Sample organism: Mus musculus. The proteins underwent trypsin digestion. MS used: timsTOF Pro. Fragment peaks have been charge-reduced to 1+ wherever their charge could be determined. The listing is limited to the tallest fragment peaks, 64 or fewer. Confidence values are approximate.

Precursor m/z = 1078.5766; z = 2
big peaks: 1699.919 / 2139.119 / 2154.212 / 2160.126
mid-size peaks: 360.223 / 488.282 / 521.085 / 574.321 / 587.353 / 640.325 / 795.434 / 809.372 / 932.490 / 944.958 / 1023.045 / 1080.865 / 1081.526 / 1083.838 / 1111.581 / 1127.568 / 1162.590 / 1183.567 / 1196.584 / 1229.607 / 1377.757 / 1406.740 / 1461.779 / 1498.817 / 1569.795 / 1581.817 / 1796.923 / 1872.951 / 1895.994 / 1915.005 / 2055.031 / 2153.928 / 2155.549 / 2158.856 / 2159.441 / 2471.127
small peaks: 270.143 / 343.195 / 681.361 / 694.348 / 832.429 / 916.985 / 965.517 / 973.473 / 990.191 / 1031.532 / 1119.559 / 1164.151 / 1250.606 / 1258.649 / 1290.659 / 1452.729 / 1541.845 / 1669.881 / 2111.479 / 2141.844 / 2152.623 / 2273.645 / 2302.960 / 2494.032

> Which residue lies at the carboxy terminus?
Lysine (K).

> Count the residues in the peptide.
18 residues long.

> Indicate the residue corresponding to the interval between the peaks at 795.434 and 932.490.
With a residue mass of 137.059, histidine (H) matches the gap of 137.056.

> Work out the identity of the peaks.
b3 343.195; y3 360.223; y4 488.282; y5 587.353; y11++ 681.361; b7 795.434; b8 932.490; y9 1111.581; b11-NH3 1290.659; b12 1406.740; b13 1569.795; y14 1699.919; b15 1796.923; b16 1895.994; y16 1915.005

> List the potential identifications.
LQTNPLQHLFDVYVQVNK [99%]

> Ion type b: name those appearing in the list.
b3, b7, b8, b12, b13, b15 and b16.

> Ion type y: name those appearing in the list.
y3, y4, y5, y9, y11, y14 and y16.